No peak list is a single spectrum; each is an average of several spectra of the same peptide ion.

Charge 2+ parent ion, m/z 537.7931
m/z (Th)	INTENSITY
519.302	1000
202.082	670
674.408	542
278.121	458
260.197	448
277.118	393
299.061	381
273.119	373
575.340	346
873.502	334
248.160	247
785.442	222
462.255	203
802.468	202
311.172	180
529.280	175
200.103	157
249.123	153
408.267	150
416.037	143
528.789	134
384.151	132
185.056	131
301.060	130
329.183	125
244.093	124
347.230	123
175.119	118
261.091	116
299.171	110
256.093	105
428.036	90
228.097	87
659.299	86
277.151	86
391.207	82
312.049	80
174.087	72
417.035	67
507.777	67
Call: SNAQVIDVTK (prob. 99%)
Calculated monoisotopic mass: 1073.5717 Da; Explained intensity: 48%; Taxon: Escherichia coli; Order not fixed by the main ion series: S1-N2, T9-K10
Assigned peaks: 202.082 is b2, 674.408 is y6, 273.119 is b3, 575.340 is y5, 873.502 is y8, 248.160 is y2, 785.442 is y7-NH3, 462.255 is y4, 802.468 is y7, 529.280 is precursor-NH3²⁺, 200.103 is internal-AQ, 528.789 is precursor-H2O²⁺, 384.151 is b4-NH3, 185.056 is b2-NH3, 347.230 is y3, 299.171 is internal-AQV, 256.093 is b3-NH3, 174.087 is a2

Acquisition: The sample material stems from Escherichia coli. Fragment ions were generated by HCD.